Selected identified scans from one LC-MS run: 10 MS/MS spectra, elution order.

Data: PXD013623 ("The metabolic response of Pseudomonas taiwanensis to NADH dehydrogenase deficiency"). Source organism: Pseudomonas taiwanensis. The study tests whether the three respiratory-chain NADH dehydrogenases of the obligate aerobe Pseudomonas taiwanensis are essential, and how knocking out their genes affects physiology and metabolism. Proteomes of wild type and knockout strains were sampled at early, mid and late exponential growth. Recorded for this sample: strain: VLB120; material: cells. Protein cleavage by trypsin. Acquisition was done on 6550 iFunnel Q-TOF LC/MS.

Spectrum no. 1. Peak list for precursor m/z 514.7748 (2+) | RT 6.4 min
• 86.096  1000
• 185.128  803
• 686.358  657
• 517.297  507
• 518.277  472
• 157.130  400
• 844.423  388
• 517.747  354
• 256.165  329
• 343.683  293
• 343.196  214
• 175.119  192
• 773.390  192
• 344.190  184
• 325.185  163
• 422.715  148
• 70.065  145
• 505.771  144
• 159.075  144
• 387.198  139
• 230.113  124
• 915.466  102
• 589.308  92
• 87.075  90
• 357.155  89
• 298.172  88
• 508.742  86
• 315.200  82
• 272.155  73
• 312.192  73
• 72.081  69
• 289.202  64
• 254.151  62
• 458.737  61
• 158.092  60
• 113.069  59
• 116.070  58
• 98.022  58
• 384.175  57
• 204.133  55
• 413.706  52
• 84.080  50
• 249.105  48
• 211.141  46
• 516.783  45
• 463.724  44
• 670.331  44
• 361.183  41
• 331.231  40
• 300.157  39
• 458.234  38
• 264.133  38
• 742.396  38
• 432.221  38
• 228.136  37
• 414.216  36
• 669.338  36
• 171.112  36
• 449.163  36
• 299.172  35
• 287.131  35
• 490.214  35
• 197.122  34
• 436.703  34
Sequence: LAASPANTQR
Confidence in the match: 99%
Modified residues: none; Theoretical neutral mass: 1027.5411 Da
Marked peaks: y1 (175.12), y4 (518.28), y5 (589.31), y6 (686.36), y6^2 (343.68), y7 (773.39), y7^2 (387.20), y8 (844.42), y8^2 (422.72), y9 (915.47), y9^2 (458.23), b2 (185.13), b3 (256.17), b4 (343.20), y1-17 (158.09), y6-17 (669.34), y8-18^2 (413.71), b4-18 (325.19), a4 (315.20), prec-18^2 (505.77), internal-AS (159.08), internal-TQ (230.11), imm(P) (70.07), imm(L/I) (86.10)

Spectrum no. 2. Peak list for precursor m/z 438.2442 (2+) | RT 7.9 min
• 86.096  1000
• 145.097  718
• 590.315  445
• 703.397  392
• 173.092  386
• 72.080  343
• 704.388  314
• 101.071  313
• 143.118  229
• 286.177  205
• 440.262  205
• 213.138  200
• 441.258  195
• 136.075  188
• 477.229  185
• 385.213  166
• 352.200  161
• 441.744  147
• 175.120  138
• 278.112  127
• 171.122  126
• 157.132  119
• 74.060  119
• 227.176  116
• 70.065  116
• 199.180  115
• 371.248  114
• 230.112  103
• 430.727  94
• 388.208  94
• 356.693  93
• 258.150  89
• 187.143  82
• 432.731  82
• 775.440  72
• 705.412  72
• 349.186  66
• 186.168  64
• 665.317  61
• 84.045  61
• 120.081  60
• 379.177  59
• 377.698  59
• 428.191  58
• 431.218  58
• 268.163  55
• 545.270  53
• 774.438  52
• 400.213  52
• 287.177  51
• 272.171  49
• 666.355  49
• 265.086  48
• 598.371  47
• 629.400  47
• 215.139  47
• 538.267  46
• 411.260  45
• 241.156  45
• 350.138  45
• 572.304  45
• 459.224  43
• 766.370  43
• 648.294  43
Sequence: TAILSNEK
Confidence in the match: 95%
Modified residues: none; Theoretical neutral mass: 874.4760 Da
Marked peaks: y4 (477.23), y5 (590.32), y6 (703.40), y6^2 (352.20), y7 (774.44), b2 (173.09), b3 (286.18), y4-18 (459.22), y4-18^2 (230.11), y5-18 (572.30), b3-18 (268.16), a1 (74.06), a2 (145.10), internal-IL-28 (199.18), internal-IL (227.18), imm(E-18) (84.05), imm(L/I) (86.10)

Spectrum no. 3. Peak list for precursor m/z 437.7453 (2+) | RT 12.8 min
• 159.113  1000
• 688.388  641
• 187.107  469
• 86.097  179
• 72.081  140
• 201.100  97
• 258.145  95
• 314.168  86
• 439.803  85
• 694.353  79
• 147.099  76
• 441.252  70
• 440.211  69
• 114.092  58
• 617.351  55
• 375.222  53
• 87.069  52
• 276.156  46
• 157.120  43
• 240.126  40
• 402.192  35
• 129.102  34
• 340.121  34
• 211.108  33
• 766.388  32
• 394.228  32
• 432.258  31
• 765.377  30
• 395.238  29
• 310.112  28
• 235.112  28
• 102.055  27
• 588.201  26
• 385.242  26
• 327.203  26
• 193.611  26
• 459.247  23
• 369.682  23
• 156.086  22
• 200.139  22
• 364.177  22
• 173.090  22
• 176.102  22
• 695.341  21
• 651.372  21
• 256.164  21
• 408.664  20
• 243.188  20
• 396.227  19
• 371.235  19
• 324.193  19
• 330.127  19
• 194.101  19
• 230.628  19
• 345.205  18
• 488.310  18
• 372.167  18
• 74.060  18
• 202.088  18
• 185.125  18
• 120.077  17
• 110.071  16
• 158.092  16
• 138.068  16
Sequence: SVAELVEK
Confidence in the match: 99%
Modified residues: none; Theoretical neutral mass: 873.4807 Da
Marked peaks: y2 (276.16), y3 (375.22), y4 (488.31), y5 (617.35), y6 (688.39), y7^2 (394.23), b2 (187.11), b3 (258.15), y1-18 (129.10), a2 (159.11), imm(V) (72.08), imm(L/I) (86.10), imm(E) (102.06)

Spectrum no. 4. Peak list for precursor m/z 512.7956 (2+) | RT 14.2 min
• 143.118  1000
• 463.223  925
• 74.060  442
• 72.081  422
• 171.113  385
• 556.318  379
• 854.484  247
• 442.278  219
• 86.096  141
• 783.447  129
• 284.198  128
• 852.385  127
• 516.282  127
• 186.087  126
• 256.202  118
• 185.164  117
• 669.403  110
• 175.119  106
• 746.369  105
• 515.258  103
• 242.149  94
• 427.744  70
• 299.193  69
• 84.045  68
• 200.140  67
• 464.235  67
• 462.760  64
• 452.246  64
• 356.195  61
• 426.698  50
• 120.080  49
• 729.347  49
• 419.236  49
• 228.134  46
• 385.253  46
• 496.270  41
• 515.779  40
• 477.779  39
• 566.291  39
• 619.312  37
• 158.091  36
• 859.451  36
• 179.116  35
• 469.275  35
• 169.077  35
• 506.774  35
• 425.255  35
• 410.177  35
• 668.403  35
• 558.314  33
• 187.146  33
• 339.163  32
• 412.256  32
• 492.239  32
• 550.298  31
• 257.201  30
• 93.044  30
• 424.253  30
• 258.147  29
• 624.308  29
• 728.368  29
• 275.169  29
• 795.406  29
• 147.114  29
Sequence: AVANINGPIR
Confidence in the match: 99%
Modified residues: none; Theoretical neutral mass: 1023.5825 Da
Marked peaks: y1 (175.12), y3 (385.25), y4 (442.28), y5 (556.32), y6 (669.40), y7 (783.45), y8 (854.48), y8^2 (427.74), b2 (171.11), b3 (242.15), b4 (356.20), b5 (469.28), y1-17 (158.09), y4-17 (425.26), y8-17^2 (419.24), b4-17 (339.16), b5-17 (452.25), b6-17 (566.29), a2 (143.12), internal-AN (186.09), internal-NI-28 (200.14), internal-NI (228.13), imm(V) (72.08), imm(L/I) (86.10)

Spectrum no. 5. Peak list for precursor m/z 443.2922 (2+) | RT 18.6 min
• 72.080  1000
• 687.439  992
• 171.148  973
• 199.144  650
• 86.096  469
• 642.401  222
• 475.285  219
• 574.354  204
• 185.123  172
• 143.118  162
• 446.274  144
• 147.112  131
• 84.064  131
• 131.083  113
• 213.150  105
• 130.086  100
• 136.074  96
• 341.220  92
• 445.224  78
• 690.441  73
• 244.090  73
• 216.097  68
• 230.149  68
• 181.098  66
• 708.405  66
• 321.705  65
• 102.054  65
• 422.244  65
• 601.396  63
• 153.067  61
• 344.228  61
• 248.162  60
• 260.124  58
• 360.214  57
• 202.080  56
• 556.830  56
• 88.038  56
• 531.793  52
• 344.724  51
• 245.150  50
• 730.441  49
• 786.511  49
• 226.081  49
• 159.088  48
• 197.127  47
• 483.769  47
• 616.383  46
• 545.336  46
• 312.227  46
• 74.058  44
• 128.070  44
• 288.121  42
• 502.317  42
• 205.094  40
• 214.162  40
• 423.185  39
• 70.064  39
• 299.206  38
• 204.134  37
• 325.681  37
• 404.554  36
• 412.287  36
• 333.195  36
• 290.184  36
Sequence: VVLVAGVTK
Confidence in the match: 99%
Modified residues: none; Theoretical neutral mass: 884.5695 Da
Marked peaks: y1 (147.11), y2 (248.16), y5 (475.29), y6 (574.35), y7 (687.44), y7^2 (344.23), y8 (786.51), b2 (199.14), b3 (312.23), y1-17 (130.09), y2-18 (230.15), a2 (171.15), internal-LVAG (341.22), imm(V) (72.08), imm(L/I) (86.10)

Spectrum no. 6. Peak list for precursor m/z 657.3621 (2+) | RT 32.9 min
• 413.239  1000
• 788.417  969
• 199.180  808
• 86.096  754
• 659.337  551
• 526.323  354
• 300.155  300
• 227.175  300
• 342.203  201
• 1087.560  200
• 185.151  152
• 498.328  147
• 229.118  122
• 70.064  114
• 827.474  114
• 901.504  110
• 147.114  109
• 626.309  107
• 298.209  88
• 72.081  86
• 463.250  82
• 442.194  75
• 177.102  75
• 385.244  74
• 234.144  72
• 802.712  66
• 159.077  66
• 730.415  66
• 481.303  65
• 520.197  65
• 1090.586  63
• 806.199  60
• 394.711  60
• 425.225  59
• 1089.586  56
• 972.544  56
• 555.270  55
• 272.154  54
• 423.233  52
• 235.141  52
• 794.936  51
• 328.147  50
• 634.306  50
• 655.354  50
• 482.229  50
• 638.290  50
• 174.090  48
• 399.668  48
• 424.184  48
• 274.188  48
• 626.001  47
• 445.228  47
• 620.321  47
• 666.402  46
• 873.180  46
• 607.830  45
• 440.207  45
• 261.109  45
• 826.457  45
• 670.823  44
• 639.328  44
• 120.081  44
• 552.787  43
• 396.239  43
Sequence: LIDALPASADISK
Confidence in the match: 99%
Modified residues: none; Theoretical neutral mass: 1312.7238 Da
Marked peaks: y1 (147.11), y2 (234.14), y6 (620.32), y8 (788.42), y8^2 (394.71), y9 (901.50), y10 (972.54), y11 (1087.56), b2 (227.18), b3 (342.20), b4 (413.24), b5 (526.32), y4-17 (445.23), a2 (199.18), a4 (385.24), a5 (498.33), internal-AS (159.08), internal-ID (229.12), internal-IDA (300.16), internal-PASAD (442.19), imm(P) (70.06), imm(L/I) (86.10)

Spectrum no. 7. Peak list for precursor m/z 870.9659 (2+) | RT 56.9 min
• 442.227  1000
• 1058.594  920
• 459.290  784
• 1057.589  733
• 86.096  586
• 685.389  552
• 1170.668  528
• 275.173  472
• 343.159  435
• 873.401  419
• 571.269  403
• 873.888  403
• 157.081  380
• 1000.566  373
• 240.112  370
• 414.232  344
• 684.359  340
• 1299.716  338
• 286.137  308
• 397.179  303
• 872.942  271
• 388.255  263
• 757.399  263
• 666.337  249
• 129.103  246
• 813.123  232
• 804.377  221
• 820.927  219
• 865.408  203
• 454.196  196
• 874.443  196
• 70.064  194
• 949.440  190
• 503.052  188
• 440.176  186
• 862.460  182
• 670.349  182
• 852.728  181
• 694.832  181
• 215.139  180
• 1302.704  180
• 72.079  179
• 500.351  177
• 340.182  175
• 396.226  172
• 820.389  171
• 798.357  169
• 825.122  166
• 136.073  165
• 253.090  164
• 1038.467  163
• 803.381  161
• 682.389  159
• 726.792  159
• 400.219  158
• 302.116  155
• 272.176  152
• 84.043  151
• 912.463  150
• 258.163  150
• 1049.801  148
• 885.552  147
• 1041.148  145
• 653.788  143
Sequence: GDLGVEIGDAELIAIQK
Confidence in the match: 99%
Modified residues: none; Theoretical neutral mass: 1739.9305 Da
Marked peaks: y2 (275.17), y3 (388.26), y4 (459.29), y8 (885.55), y9 (1000.57), y10 (1057.59), y11 (1170.67), y12 (1299.72), b3 (286.14), b4 (343.16), b5 (442.23), b6 (571.27), b7 (684.36), y1-18 (129.10), b7-18 (666.34), b11-18 (1038.47), a5 (414.23), prec-17^2 (862.46), imm(V) (72.08), imm(L/I) (86.10), y10+i (1058.59)

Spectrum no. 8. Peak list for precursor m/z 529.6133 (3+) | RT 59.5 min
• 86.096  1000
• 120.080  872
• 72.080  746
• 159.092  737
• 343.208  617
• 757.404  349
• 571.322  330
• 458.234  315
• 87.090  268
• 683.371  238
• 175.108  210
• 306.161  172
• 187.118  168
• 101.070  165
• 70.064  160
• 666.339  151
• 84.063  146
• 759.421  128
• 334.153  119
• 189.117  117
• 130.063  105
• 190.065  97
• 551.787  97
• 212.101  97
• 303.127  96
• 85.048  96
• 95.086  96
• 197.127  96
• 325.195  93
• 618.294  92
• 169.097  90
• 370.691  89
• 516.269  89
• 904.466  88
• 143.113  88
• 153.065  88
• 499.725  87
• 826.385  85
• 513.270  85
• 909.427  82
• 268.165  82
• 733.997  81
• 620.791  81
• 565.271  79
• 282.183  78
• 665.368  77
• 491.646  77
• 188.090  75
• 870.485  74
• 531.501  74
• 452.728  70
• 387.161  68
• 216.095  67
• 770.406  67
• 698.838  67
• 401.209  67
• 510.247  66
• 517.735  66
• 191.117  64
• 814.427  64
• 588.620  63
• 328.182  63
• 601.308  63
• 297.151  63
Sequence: LSNTPAVFWLDPAR
Confidence in the match: 90%
Modified residues: none; Theoretical neutral mass: 1585.8253 Da
Marked peaks: y3 (343.21), y4 (458.23), y5 (571.32), y6 (757.40), y7 (904.47), b5 (513.27), b7 (683.37), y3-18 (325.20), y6-17^2 (370.69), b3-18 (297.15), b7-18 (665.37), b7-17 (666.34), internal-PA (169.10), internal-PAV (268.17), internal-SNT (303.13), internal-FW-28 (306.16), internal-FW (334.15), imm(P) (70.06), imm(V) (72.08), imm(L/I) (86.10), imm(F) (120.08), imm(W) (159.09)

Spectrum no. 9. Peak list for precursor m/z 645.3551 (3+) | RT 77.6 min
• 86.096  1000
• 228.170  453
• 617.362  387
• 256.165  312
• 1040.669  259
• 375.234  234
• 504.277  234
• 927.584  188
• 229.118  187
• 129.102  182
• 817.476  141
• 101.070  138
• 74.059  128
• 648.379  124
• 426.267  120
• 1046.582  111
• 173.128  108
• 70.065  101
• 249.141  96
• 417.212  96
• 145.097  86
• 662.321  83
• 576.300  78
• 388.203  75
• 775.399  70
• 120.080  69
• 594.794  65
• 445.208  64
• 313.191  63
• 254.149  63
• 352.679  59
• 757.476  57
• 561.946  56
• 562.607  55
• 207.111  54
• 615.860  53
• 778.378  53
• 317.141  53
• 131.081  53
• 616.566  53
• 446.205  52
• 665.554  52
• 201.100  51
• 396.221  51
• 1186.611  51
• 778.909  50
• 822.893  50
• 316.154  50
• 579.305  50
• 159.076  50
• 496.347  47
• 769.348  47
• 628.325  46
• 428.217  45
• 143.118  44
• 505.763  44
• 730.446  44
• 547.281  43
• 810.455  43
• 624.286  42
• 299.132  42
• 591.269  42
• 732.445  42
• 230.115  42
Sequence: LDSFIQAIGTASILETVR
Confidence in the match: 99%
Modified residues: none; Theoretical neutral mass: 1933.0520 Da
Marked peaks: y3 (375.23), y4 (504.28), y5 (617.36), y6 (730.45), y7 (817.48), y10 (1046.58), y12^2 (615.86), b2 (229.12), b3 (316.15), b5 (576.30), b7 (775.40), b4-18 (445.21), b12-18 (1186.61), internal-GTA (230.12), internal-IQAI (426.27), imm(T) (74.06), imm(L/I) (86.10), imm(Q) (101.07), imm(F) (120.08)

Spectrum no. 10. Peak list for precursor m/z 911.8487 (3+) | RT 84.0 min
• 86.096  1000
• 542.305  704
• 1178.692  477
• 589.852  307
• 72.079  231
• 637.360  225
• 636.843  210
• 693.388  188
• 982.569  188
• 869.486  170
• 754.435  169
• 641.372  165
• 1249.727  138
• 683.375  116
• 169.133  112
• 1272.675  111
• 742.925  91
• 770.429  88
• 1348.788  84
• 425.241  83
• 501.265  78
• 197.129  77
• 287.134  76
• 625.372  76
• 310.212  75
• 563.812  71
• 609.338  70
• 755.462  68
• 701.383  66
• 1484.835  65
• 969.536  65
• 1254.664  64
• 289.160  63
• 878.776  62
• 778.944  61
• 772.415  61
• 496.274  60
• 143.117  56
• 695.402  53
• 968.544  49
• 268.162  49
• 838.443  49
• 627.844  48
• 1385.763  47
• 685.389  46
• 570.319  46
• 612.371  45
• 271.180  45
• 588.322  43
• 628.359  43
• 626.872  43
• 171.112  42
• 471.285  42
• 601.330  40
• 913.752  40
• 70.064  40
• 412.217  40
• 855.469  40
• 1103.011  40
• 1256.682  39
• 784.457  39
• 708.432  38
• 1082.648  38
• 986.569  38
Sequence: IATGSATVATITGAGIVAPVIDLVPGVNR
Confidence in the match: 90%
Modified residues: none; Theoretical neutral mass: 2732.5436 Da
Marked peaks: y2 (289.16), y5 (542.31), y6 (641.37), y8 (869.49), y9 (982.57), y11 (1178.69), y11^2 (589.85), y12 (1249.73), y12^2 (625.37), y13 (1348.79), b6 (501.27), b8 (701.38), b9 (772.42), b15 (1272.68), b16 (1385.76), b17 (1484.84), b3-18 (268.16), b5-18 (412.22), b8-18 (683.38), b10-18 (855.47), b11-18 (968.54), b15-18 (1254.66), internal-VA-28 (143.12), internal-PV-28 (169.13), internal-VA (171.11), internal-PV (197.13), internal-TGAG (287.13), internal-PVI (310.21), internal-PVID (425.24), imm(P) (70.06), imm(V) (72.08), imm(L/I) (86.10)